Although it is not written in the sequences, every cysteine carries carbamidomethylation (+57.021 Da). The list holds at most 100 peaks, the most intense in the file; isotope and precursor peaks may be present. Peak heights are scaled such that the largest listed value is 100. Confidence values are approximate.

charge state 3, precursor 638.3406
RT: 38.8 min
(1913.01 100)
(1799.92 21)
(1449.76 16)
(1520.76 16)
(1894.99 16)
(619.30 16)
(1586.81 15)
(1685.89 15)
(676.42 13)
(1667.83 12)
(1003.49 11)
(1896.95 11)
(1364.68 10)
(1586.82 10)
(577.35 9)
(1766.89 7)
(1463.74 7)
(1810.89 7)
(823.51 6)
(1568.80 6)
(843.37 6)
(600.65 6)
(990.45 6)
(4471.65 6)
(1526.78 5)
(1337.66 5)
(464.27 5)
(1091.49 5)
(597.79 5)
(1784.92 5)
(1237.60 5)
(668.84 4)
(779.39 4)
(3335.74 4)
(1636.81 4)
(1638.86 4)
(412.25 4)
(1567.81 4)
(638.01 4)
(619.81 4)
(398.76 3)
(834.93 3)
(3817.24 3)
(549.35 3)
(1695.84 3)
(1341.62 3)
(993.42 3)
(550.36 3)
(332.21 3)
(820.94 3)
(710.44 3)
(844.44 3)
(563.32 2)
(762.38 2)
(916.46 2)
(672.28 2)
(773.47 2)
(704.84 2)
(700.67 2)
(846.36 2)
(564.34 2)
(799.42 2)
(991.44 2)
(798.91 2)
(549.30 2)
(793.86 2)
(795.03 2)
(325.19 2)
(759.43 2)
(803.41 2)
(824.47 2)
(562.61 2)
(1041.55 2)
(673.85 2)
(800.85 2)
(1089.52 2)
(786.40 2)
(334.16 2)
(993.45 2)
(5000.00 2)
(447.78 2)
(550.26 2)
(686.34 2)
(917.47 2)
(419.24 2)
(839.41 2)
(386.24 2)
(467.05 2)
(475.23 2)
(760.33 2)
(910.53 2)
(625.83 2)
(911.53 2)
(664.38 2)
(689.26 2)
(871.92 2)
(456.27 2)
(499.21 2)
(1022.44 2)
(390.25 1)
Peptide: LNVHLVPHSHDDVGFVK (prob. 99%)
Modifications: none; Backbone bonds with an ion: 16 of 16; Order taken from the database: none
Peak assignments: y6 at 664.38, y7 at 779.39, y8 at 916.46, y9 at 1003.49, y11 at 1237.60, y11^2 at 619.30, y12^2 at 668.84, y13 at 1449.76, y14 at 1586.81, y15 at 1685.89, y16 at 1799.92, y16^3 at 600.65, b4 at 464.27, b5 at 577.35, b6 at 676.42, b7 at 773.47, b8 at 910.53, b12 at 1364.68, b13 at 1463.74, b14 at 1520.76, b15 at 1667.83, b16 at 1766.89, y7-NH3 at 762.38, y14-H2O at 1568.80, y15-NH3^2 at 834.93, b12-H2O^2 at 673.85, a5 at 549.35, precursor at 1913.01, internal PHSHDD at 689.26, y11^2 M+1 at 619.81, y8 M+1 at 917.47

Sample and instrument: Sample from Adineta vaga. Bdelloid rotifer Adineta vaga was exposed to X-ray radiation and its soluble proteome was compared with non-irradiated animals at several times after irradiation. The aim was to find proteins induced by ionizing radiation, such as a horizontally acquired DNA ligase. Peptides were generated by digestion with trypsin. The instrument used was timsTOF Pro.